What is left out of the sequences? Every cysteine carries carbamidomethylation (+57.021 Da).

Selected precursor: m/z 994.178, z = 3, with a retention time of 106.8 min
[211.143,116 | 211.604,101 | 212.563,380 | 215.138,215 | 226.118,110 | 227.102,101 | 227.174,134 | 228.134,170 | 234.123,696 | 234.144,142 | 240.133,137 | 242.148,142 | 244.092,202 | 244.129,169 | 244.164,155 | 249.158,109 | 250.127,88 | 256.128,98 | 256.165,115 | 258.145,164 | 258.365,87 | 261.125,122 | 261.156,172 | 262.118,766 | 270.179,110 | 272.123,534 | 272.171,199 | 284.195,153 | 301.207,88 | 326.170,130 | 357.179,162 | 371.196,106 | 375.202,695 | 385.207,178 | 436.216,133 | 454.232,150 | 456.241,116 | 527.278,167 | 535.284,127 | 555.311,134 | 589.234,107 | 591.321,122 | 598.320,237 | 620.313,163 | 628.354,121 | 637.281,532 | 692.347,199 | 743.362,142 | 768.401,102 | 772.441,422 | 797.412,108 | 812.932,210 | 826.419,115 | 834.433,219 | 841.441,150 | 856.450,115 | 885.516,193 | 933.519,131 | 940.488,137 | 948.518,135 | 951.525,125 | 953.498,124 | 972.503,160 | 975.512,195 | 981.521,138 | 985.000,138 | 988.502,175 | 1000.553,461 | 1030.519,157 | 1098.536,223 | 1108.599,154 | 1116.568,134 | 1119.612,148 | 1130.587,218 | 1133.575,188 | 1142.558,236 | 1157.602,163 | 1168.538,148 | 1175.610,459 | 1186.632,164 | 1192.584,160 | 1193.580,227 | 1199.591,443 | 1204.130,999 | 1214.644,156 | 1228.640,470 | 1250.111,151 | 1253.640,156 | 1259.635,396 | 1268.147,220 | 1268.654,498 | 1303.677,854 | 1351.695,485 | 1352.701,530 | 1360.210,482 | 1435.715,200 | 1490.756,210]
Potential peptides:
1. NFIAQGPYENRTVFETLDIGWQLLR (confidence 90%)
Chemical formula: C137H206N36O39 | Matched intensity: 38% | Backbone bonds with an ion: 10 of 24 | From protein: V-type proton ATPase subunit B, brain isoform (ATP6V1B2, P21281) | Location: 461-485 | Taxon: Homo sapiens | Order not fixed by the main ion series: N1-F2, P7-V13, F14-L17, W21-R25
Explained peaks: 234.123 a2, 262.118 b2, 375.202 b3, 772.441 y6, 885.516 y7, 972.503 y16-NH3++, 988.502 p-NH3+++, 1000.553 y8, 1133.575 b20++, 1175.610 y19++, 1204.130 y20++, 1259.635 y21-NH3++, 1268.147 y21++, 1268.654 y21++ isotope, 1303.677 y22++, 1351.695 y23-NH3++, 1360.210 y23++, 1490.756 b13

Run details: Material from Homo sapiens was analysed. The protease used was trypsin. The method of fragmentation was HCD.